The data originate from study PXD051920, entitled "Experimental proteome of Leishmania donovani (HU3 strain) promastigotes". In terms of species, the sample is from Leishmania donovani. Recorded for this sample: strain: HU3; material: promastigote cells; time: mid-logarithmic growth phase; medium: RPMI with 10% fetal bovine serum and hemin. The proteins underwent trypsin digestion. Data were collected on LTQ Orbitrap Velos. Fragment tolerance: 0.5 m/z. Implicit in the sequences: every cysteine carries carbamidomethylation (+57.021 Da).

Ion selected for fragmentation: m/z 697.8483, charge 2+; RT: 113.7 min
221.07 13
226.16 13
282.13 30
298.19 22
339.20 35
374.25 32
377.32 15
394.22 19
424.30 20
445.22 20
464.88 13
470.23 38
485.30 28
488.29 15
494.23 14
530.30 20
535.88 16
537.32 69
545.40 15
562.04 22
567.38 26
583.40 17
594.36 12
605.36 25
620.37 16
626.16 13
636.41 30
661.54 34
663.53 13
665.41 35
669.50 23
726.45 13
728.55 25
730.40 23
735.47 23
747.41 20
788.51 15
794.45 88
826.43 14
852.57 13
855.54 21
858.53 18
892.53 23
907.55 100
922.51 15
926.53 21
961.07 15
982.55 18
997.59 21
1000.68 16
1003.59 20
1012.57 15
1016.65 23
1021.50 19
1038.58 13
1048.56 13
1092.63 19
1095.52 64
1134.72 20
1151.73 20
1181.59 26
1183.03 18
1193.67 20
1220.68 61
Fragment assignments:
y3	374.25
y4	537.32
y5	665.41
y6	794.45
y7	907.55
y8	1038.58
y9	1095.52
b5	488.29
b7	730.40
b8	858.53
b9	1021.50
b10	1092.63
b11	1220.68
b3-H2O	282.13
b4-H2O	339.20
b5-H2O	470.23
b6-H2O	583.40
b9-H2O	1003.59
ID: EAVGMLEQYAQR
Estimated confidence: high
Runners-up: none
Modified residues: none
Formula: C59H95N17O20S
Mass error: +11.5 ppm
Share of listed intensity explained: 45%
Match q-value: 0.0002
Precursor neutral mass: 1393.682 Da
Residues the ladder does not order: E1-V3